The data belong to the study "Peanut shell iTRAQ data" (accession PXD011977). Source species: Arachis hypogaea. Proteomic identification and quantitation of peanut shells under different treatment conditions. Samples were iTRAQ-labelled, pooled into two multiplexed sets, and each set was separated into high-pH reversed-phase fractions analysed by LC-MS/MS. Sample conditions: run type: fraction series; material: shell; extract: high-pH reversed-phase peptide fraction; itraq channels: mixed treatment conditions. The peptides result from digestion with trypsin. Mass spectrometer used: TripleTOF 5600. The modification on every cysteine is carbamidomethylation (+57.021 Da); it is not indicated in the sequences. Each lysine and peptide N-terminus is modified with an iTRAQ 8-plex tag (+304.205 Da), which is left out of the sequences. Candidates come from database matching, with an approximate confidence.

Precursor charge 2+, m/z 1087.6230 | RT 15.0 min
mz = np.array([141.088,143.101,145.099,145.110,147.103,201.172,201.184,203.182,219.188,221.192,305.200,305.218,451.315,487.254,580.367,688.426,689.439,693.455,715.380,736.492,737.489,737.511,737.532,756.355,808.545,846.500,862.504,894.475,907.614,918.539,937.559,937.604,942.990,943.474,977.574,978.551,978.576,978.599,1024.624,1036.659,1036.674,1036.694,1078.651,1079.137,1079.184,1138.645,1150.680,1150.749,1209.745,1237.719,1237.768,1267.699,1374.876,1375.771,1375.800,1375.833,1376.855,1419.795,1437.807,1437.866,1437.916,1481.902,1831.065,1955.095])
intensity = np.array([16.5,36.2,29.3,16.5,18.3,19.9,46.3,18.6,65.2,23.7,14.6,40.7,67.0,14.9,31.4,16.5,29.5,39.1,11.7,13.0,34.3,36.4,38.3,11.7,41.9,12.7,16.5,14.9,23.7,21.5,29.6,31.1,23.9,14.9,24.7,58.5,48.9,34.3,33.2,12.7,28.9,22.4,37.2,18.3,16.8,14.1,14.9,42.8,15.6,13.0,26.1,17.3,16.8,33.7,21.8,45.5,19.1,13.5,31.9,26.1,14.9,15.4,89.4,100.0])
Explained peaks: 451.315 is y1 +K, 580.367 is y2 +E, 693.455 is y3 +L, 937.559 is y5 +PF, 1138.645 is y7 +NS, 1267.699 is y8 +E, 1437.807 is y10 +AV, 737.511 is b1 +K, 808.545 is b2 +A, 907.614 is b3 +V, 1036.659 is b4 +E, 1237.719 is b6 +NS, 862.504 is b10^2, 1419.795 is y10-H2O, 1209.745 is a6, 1078.651 is precursor-H2O^2, 1079.137 is precursor-NH3^2, 487.254 is internal PFLE
Proposed sequence: KAVENSPFLEK
Match confidence: confident, 99%
Calculated mass: 2173.2875 Da | Precursor mass error: -25.8 ppm | Backbone bonds with an ion: 8 of 10 | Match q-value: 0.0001 | Measured neutral mass: 2173.231 Da